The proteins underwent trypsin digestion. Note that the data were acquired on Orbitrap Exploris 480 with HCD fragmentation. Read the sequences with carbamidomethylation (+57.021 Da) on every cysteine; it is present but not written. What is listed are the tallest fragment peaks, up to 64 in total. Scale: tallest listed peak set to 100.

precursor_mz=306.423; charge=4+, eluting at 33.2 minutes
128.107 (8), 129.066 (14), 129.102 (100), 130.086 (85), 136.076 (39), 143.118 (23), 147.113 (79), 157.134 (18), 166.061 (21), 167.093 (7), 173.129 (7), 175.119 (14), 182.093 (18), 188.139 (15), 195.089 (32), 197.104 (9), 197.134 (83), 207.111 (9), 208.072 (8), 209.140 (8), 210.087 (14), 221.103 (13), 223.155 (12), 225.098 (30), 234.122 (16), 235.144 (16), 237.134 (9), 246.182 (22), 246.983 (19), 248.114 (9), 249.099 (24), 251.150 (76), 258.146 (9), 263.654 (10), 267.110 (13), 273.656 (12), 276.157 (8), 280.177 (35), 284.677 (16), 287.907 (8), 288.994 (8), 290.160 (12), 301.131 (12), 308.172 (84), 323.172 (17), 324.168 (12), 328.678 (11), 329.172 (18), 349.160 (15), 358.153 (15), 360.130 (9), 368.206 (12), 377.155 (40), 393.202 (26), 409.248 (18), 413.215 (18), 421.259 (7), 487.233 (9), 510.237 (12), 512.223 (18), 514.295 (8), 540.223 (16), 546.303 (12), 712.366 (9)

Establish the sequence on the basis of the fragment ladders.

At charge 4+, a precursor m/z of 306.423 gives a neutral mass of 1221.663 Da.

With water plus a proton (19.018) as the starting point, the y ladder from the C-terminus reads:
y1 147.113: +128.095 = K
y2 246.182: +99.069 = V
y3 409.248: +163.066 = Y
y4 546.303: +137.055 = H
From the last y ion to the intact peptide (MH+): 676.37 = a stretch that the mass alone does not identify

b ions read from the N-terminal end; the starting point is a proton (1.007):
b2 251.150: +250.143 = possibly H + L/I
b3 308.172: +57.022 = G
b4 421.259: +113.087 = L/I

The complement of y 546.303 lies 256.12 from b 421.259: perhaps Q + Q

Combined: {250.143}GL{256.12}HYVK. These steps give only the mass of each gap. I and L are not distinguished.

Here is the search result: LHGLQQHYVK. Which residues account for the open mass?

LH weighs 250.143, for the gap of 250.143.
QQ weighs 256.117, for the gap of 256.12.
Whole peptide: calculated 1221.662 Da, measured 1221.663.

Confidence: 0.99
Marked peaks:
* 147.113 = y1
* 246.182 = y2
* 409.248 = y3
* 546.303 = y4
* 273.656 = y4++
* 251.150 = b2
* 308.172 = b3
* 421.259 = b4
* 129.102 = y1-H2O
* 130.086 = y1-NH3
* 329.172 = y5-NH3++
* 393.202 = y6-NH3++
* 290.160 = b3-H2O
* 223.155 = a2
* 280.177 = a3
* 136.076 = imm. Y